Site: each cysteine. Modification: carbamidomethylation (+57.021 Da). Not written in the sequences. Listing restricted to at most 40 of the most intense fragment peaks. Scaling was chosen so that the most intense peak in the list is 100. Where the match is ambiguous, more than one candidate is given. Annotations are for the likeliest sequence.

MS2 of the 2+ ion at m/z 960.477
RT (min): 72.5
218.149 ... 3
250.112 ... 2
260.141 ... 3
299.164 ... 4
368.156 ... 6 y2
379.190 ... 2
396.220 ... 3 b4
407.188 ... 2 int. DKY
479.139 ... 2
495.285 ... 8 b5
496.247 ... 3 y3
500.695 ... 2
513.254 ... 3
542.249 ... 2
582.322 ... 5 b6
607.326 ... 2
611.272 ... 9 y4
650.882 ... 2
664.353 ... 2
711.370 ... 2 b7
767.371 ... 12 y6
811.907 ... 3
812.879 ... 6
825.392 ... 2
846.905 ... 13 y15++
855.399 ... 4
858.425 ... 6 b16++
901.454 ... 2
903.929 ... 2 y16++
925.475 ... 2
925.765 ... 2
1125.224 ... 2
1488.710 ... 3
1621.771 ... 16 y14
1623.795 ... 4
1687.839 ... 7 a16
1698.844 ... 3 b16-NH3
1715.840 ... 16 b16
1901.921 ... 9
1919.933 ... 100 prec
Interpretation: LNAPVSEEALEGVDKYW (fairly confident)
Modified residues: none
Theoretical neutral mass: 1918.9313 Da
Explained intensity: 76%
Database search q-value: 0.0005
Residues the ladder does not order: E8-E11, G12-V13

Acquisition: Digestion: trypsin.